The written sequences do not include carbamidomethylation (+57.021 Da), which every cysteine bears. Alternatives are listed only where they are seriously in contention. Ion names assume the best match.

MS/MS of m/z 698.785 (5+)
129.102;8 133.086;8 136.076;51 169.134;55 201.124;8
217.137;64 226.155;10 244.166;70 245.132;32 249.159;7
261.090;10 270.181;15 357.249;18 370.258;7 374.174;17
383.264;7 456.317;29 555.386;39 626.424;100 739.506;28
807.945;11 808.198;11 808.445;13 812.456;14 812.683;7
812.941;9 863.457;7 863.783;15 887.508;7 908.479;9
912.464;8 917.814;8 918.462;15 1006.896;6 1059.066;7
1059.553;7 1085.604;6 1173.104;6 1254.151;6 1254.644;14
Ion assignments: 626.424 is y6 | 244.166 is y2 | 217.137 is a2 | 136.076 is Imm-Y | 555.386 is y5 | 245.132 is b2 | 456.317 is y4 | 739.506 is y7 | 357.249 is y3 | 374.174 is b3 | 270.181 is internal AVV | 226.155 is y2-H2O | 261.090 is internal ME | 201.124 is internal SI | 917.814 is b24+++ | 129.102 is y1-H2O | 1059.066 is b18++ | 383.264 is internal IAVV | 370.258 is y7++ | 863.457 is b23+++ | 887.508 is y24+++
Candidate sequences:
1. LMEVNENILHKPSILQEKPSTEGYIAVVLPK: probable, 90%
Mods: none; Monoisotopic mass: 3488.8953 Da; Share of listed intensity explained: 70%; Protein match: Protein Abitram (ABITRAM, Q9NX38); Protein positions: 119-149; Order not shown by the fragments: L1-M2, V4-N7, I8-K18, P19-G23, P30-K31

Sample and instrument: Material from Homo sapiens was analysed. Proteins were cut into peptides with trypsin. The technique used to fragment the peptides was HCD.